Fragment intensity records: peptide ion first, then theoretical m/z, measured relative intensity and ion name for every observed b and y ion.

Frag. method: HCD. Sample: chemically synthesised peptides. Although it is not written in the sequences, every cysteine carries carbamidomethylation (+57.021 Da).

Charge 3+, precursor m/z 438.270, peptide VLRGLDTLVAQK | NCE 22
147.113 | 14 y1
213.160 | 6 b2
223.142 | 15 y4^2+
275.171 | 4 y2
279.684 | 8 y5^2+
327.700 | 8 b6^2+
330.208 | 6 y6^2+
346.208 | 43 y3
378.224 | 15 b7^2+
434.766 | 11 b8^2+
445.277 | 100 y4
484.300 | 5 b9^2+
550.825 | 16 y10^2+
558.361 | 21 y5
607.367 | 19 y11^2+
654.393 | 18 b6
659.409 | 10 y6
755.441 | 47 b7
774.436 | 4 y7
868.525 | 22 b8

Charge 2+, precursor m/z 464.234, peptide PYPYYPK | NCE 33
147.113 | 46 y1
244.166 | 78 y2
261.123 | 83 b2
334.176 | 22 y5^2+
407.229 | 48 y3
415.708 | 5 y6^2+
521.239 | 4 b4
570.292 | 10 y4
667.345 | 100 y5
830.408 | 17 y6

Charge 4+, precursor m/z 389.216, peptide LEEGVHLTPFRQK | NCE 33
147.113 | 65 y1
243.134 | 9 b2
338.200 | 57 y5^2+
342.866 | 16 y8^3+
388.724 | 25 y6^2+
431.272 | 12 y3
513.796 | 33 y8^2+
578.341 | 22 y4
591.841 | 16 y10^2+
675.394 | 100 y5
776.441 | 41 y6
889.525 | 27 y7

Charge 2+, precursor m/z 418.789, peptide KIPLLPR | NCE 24
175.119 | 1 y1
242.186 | 13 b2
249.674 | 1 y4^2+
272.172 | 1 y2
298.200 | 44 y5^2+
339.239 | 1 b3
354.742 | 2 y6^2+
385.256 | 3 y3
498.340 | 2 y4
565.407 | 1 b5
595.393 | 100 y5
708.477 | 5 y6

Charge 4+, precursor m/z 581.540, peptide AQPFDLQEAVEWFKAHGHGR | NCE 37
175.119 | 29 y1
200.103 | 65 b2
232.140 | 14 y2
282.143 | 15 y5^2+
369.199 | 15 y3
381.710 | 24 y7^2+
426.221 | 57 y4
455.244 | 21 y8^2+
548.283 | 39 y9^2+
563.280 | 72 y5
612.805 | 32 y10^2+
634.317 | 100 y6
662.339 | 23 y11^2+
672.335 | 5 b6
697.857 | 30 y12^2+
708.685 | 10 y18^3+
762.412 | 72 y7
826.408 | 15 y14^2+
882.950 | 16 y15^2+
909.480 | 43 y8
940.464 | 32 y16^2+
1013.998 | 12 y17^2+
1095.559 | 34 y9
1224.602 | 34 y10
1323.671 | 14 y11
1394.708 | 10 y12
1523.750 | 7 y13

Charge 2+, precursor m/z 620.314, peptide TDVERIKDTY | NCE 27
182.081 | 24 y1
217.082 | 62 b2
283.129 | 53 y2
316.150 | 10 b3
398.156 | 10 y3
398.222 | 3 y6^2+
421.740 | 12 b7^2+
445.193 | 3 b4
462.743 | 2 y7^2+
479.254 | 40 b8^2+
512.277 | 100 y8^2+
526.251 | 17 y4
529.777 | 79 b9^2+
569.791 | 17 y9^2+
601.294 | 18 b5
639.335 | 6 y5
714.378 | 24 b6
795.436 | 14 y6
842.473 | 75 b7
924.479 | 24 y7
957.500 | 60 b8
1023.547 | 30 y8
1058.548 | 6 b9
1138.574 | 6 y9

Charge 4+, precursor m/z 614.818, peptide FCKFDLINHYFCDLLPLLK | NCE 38
147.113 | 17 y1
235.670 | 19 y4^2+
260.197 | 46 y2
292.213 | 2 y5^2+
308.106 | 27 b2
349.652 | 4 b5^2+
373.281 | 14 y3
406.194 | 3 b6^2+
436.201 | 6 b3
470.334 | 100 y4
583.270 | 7 b4
583.418 | 16 y5
588.287 | 14 b9^2+
669.819 | 13 b10^2+
696.502 | 4 y6
698.297 | 8 b5
743.353 | 8 b11^2+
811.381 | 8 b6
811.529 | 4 y7
823.368 | 3 b12^2+
880.882 | 22 b13^2+
924.465 | 5 b7
1038.508 | 5 b8
1118.628 | 2 y9
1175.567 | 3 b9
1338.630 | 2 b10

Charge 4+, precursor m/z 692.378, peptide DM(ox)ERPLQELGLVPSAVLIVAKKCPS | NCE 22
106.050 | 9 y1
203.103 | 16 y2
263.070 | 2 b2
443.708 | 13 b7^2+
457.267 | 10 y13^3+
490.290 | 2 y14^3+
508.229 | 36 b8^2+
564.771 | 22 b9^2+
593.282 | 31 b10^2+
649.824 | 19 b11^2+
685.397 | 100 y13^2+
699.358 | 13 b12^2+
734.931 | 20 y14^2+
758.350 | 5 b6
791.473 | 12 y15^2+
792.466 | 7 y22^3+
819.984 | 65 y16^2+
835.480 | 4 y23^3+
876.526 | 9 y17^2+
886.409 | 3 b7
932.995 | 5 b17^2+
941.048 | 6 y18^2+
1015.451 | 8 b8
1185.557 | 8 b10